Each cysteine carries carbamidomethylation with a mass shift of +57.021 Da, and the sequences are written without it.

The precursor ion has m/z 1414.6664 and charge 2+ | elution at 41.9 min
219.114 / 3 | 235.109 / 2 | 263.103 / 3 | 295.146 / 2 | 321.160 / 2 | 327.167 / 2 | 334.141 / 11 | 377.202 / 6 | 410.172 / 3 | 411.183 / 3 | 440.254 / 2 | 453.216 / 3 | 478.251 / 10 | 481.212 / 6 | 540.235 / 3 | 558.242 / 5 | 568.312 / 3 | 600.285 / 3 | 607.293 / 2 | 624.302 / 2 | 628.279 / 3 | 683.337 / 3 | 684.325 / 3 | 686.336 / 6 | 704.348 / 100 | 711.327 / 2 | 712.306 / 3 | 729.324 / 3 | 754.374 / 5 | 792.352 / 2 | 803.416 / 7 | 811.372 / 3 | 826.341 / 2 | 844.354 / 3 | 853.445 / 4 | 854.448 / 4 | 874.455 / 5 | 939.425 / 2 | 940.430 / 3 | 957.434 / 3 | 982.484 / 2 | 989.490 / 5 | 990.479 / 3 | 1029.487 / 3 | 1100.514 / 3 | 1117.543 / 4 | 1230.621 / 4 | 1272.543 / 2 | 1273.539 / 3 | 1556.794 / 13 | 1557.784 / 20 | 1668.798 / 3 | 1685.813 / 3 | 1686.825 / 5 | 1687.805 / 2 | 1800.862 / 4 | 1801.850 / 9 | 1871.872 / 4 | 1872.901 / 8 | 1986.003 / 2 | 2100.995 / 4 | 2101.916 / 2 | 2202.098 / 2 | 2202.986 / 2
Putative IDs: {"AFDFFTDLADEPTQLQDAVPETTEK": 0.99}
Modifications: none
Monoisotopic mass: 2827.3076 Da
Mass error: +3.8 ppm
Share of listed intensity explained: 79%
Backbone bonds with an ion: 19 of 24
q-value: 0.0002
Measured neutral mass: 2827.318 Da
Peak identities: 219.114 -> b_2; 235.109 -> FD-CO internal; 263.103 -> FD internal; 295.146 -> FF internal; 327.167 -> PTQ internal; 334.141 -> b_3; 377.202 -> y_3; 410.172 -> FDF internal; 440.254 -> PTQL internal; 453.216 -> a_4; 478.251 -> y_4; 481.212 -> b_4; 558.242 -> PETTE internal; 568.312 -> PTQLQ internal; 600.285 -> a_5; 607.293 -> y_5; 628.279 -> b_5; 683.337 -> PTQLQD internal; 686.336 -> y_6-H2O; 704.348 -> y_6; 711.327 -> b_6-H2O; 729.324 -> b_6; 803.416 -> y_7; 826.341 -> b_7-H2O; 844.354 -> b_7; 874.455 -> y_8; 939.425 -> b_8-H2O; 957.434 -> b_8; 989.490 -> y_9; 1100.514 -> y_10-NH3; 1117.543 -> y_10; 1230.621 -> y_11; 1272.543 -> b_11; 1273.539 -> b_11 iso1; 1556.794 -> y_14; 1557.784 -> y_14 iso1; 1668.798 -> y_15-NH3; 1685.813 -> y_15; 1686.825 -> y_15 iso1; 1800.862 -> y_16; 1871.872 -> y_17

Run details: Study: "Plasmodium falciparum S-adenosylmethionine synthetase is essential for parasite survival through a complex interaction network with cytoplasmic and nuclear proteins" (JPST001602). Sample conditions: organism: Plasmodium falciparum; strain: NF54; extract: streptavidin pull-down of biotinylated proteins; method: nanoLC-MS/MS Orbitrap Exploris 480 DDA positive mode. The protease here was trypsin. Fragmentation = HCD.